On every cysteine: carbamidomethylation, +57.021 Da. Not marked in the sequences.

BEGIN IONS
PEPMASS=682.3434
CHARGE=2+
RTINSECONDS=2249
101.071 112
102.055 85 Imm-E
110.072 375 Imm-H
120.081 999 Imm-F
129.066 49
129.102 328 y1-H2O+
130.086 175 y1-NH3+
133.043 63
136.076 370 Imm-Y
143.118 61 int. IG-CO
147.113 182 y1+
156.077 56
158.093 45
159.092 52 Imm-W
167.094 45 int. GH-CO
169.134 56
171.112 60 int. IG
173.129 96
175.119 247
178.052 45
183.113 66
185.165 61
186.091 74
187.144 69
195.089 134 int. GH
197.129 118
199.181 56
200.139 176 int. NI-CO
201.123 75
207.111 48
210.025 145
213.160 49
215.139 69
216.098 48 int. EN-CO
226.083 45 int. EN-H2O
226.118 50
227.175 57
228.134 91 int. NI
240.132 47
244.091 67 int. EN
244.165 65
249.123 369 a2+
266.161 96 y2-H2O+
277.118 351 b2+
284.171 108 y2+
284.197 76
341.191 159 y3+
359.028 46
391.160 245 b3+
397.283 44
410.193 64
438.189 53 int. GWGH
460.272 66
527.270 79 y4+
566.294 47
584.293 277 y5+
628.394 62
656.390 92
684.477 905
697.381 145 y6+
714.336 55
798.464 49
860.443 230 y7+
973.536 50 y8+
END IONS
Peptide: FENIYIGWGHK
Confidence: firm, 99%
Alternatives: none found
Mods: none
Matched intensity: 62%
Bonds covered: 9 of 10
Source protein: Radial spoke head protein 6 homolog A (RSPH6A, Q9H0K4)
Organism: Homo sapiens

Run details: The sample is from Homo sapiens. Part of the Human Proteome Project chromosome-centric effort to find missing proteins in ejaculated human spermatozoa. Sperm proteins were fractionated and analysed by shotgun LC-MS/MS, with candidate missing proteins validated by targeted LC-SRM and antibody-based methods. Conditions of this sample: material: ejaculated spermatozoa. Protease: trypsin. Fragmentation was done with HCD.